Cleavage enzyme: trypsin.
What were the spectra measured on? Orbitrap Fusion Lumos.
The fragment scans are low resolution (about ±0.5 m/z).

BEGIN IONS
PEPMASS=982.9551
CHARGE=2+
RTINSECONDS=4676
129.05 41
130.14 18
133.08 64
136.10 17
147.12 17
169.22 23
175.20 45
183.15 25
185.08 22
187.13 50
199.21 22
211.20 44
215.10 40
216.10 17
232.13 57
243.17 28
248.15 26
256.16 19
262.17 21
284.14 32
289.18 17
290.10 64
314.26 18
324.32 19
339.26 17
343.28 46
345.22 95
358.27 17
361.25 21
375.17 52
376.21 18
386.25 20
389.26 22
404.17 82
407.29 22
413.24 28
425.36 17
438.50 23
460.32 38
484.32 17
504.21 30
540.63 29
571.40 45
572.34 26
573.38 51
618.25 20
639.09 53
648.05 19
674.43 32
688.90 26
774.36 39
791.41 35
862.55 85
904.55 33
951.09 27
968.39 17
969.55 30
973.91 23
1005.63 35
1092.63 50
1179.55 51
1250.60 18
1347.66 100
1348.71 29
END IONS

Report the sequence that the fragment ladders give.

Precursor neutral mass is 1963.896 Da (m/z 982.9551, charge state 2+).

y-ion series, C-terminus onward, starting at 19.018 (water plus a proton):
y1 175.20: +156.18 = R
y2 232.13: +56.93 = G
y3 345.22: +113.09 = L/I
y4 460.32: +115.10 = D
y5 573.38: +113.06 = L/I
y ion 791.41: +218.03 = possibly A + F, or A + M(+15.99), or M + S (order not shown)
y ion 904.55: +113.14 = L/I
y ion 1005.63: +101.08 = T
y ion 1092.63: +87.00 = S
y ion 1179.55: +86.92 = S
y ion 1250.60: +71.05 = A
y ion 1347.66: +97.06 = P
Going from the last y ion to the whole peptide (MH+): 617.24 = a stretch of undetermined residues

b ladder (N-terminus first), start = proton (1.007):
b2 215.10: +214.09 = possibly D + V, or L/I + T (order not shown)
b3 375.17: +160.07 = C(+57.02)
b4 504.21: +129.04 = E
b5 618.25: +114.04 = N

So far the sequence reads <214.09>C[Carbamidomethyl]ENPASSTL<218.03>LDLGR, with masses in place of the unread parts. L = Leu or Ile.

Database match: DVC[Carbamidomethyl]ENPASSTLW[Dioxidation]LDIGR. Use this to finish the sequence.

DV accounts for the 214.09 gap (calc. 214.095).
W[Dioxidation] accounts for the 218.03 gap (calc. 218.069).
Its calculated mass is 1963.895 Da, and the precursor gives 1963.896.

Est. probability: 0.90
Fragment assignments: 1347.66 -> y12; 345.22 -> y3; 232.13 -> y2; 375.17 -> b3; 1179.55 -> y10; 573.38 -> y5; 187.13 -> a2; 1092.63 -> y9; 175.20 -> y1; 215.10 -> b2; 460.32 -> y4; 791.41 -> y6; 1005.63 -> y8; 904.55 -> y7; 674.43 -> y12++; 504.21 -> b4; 1348.71 -> y12 isotope; 973.91 -> prec-H2O++; 618.25 -> b5; 1250.60 -> y11; 376.21 -> b3 isotope